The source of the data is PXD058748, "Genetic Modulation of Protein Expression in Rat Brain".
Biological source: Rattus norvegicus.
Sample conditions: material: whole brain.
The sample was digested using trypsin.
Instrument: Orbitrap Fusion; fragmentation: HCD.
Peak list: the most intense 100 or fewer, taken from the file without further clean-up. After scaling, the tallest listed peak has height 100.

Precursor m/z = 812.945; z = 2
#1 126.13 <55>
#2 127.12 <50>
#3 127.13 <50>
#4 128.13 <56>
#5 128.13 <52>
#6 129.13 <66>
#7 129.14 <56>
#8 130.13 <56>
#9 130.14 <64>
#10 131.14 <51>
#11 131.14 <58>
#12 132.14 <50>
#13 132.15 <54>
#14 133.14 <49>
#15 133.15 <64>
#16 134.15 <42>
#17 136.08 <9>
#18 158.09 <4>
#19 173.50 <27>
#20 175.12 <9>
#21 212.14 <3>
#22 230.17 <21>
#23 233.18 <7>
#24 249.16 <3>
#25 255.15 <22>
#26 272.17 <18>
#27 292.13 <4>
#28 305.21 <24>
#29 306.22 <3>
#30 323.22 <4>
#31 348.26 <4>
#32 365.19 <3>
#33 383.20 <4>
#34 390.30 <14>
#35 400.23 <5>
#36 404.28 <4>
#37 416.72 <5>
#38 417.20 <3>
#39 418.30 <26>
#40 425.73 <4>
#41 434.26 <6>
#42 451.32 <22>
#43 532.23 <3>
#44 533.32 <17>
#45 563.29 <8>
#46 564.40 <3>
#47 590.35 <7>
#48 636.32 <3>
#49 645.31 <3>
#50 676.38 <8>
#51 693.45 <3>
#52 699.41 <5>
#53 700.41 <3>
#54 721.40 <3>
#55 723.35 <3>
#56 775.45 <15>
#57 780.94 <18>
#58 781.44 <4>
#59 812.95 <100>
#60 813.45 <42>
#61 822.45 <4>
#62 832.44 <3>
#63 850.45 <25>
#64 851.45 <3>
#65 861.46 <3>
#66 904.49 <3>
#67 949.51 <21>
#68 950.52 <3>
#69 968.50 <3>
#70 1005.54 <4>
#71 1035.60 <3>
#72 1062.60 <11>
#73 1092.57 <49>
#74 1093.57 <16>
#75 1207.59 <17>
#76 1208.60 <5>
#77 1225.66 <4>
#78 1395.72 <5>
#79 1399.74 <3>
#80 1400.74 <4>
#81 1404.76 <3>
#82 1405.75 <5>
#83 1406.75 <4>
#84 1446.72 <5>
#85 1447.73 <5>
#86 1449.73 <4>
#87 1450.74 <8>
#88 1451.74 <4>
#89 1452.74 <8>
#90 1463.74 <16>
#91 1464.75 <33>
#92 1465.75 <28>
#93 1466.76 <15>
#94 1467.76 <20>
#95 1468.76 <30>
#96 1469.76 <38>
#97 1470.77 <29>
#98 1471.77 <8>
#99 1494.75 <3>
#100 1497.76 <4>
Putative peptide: (+304.21)-IDSTEVIYQPR
Probability correct: 0.99
PTMs: a TMTpro tag on the N-terminus; Intensity explained: 75%; Backbone bonds with an ion: 10 of 10; From protein: Serine/threonine-protein kinase STK11 (Stk11, D4AE59); Position in protein: 29-39; Order not fixed by the main ion series: none
Marked peaks:
175.12  y1
272.17  y2
400.23  y3
563.29  y4
676.38  y5
775.45  y6
904.49  y7
1005.54  y8
1092.57  y9
1207.59  y10
418.30  b1
533.32  b2
721.40  b4
850.45  b5
949.51  b6
1062.60  b7
1225.66  b8
158.09  y1-17
255.15  y2-17
383.20  y3-17
832.44  b5-18
390.30  a1
822.45  a5
812.95  precursor^2
417.20  internal STEV
136.08  immonium Y
305.21  tag ion
126.13  tag reporter
127.12  tag reporter
127.13  tag reporter
128.13  tag reporter
128.13  tag reporter
129.13  tag reporter
129.14  tag reporter
130.13  tag reporter
130.14  tag reporter
131.14  tag reporter
131.14  tag reporter
132.14  tag reporter
132.15  tag reporter
133.14  tag reporter
133.15  tag reporter
134.15  tag reporter
306.22  tag ion iso1
813.45  precursor^2 iso1
851.45  b5 iso1
950.52  b6 iso1
1093.57  y9 iso1
1208.60  y10 iso1